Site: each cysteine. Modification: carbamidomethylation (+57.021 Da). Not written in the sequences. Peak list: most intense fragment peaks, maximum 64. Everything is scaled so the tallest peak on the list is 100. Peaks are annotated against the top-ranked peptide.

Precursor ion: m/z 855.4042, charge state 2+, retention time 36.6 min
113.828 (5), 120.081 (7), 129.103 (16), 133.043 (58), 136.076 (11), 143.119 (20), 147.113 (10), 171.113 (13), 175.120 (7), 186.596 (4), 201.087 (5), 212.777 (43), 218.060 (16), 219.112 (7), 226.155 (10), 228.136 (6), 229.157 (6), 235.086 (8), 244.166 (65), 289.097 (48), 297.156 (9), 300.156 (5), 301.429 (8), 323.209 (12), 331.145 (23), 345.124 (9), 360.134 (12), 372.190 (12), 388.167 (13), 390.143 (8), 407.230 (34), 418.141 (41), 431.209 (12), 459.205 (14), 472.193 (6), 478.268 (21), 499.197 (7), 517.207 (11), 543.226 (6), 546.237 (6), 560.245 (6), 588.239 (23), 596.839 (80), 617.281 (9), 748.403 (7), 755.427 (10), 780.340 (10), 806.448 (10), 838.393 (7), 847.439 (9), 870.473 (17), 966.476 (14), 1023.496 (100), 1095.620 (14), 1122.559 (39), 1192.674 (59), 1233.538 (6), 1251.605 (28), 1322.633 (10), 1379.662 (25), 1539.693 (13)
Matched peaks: y9 at 1023.496, y2 at 244.166, Imm-C(cam) at 133.043, int. CGA at 289.097, int. CGAE at 418.141, y10 at 1122.559, y3 at 407.230, y11 at 1251.605, y13 at 1379.662, b3 at 331.145, b6 at 588.239, y4 at 478.268, a2 at 143.119, int. CG at 218.060, y1-H2O at 129.103, y8 at 966.476, b5 at 459.205, y14 at 1539.693, b4 at 388.167, b2 at 171.113, a5 at 431.209, Imm-Y at 136.076, y1 at 147.113, y12 at 1322.633, y7 at 806.448, y2-H2O at 226.155, int. NI at 228.136, int. AEV at 300.156, int. AE at 201.087
Best hit: AVCGAEVGCTNIAYPK (prob. 0.99)
Molecular formula: C72H116N20O24S2 | Theoretical neutral mass: 1708.7913 Da | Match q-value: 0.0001 | Taxon: Danio rerio | Neutral mass: 1708.794 Da | Order not fixed by the main ion series: A1-V2, T10-I12

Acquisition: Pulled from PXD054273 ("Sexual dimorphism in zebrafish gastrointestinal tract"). Organism of origin: Danio rerio. Sample details: material: gastrointestinal tract. The digesting enzyme was trypsin. Tandem mass spectra were obtained on Q Exactive HF by means of HCD fragmentation.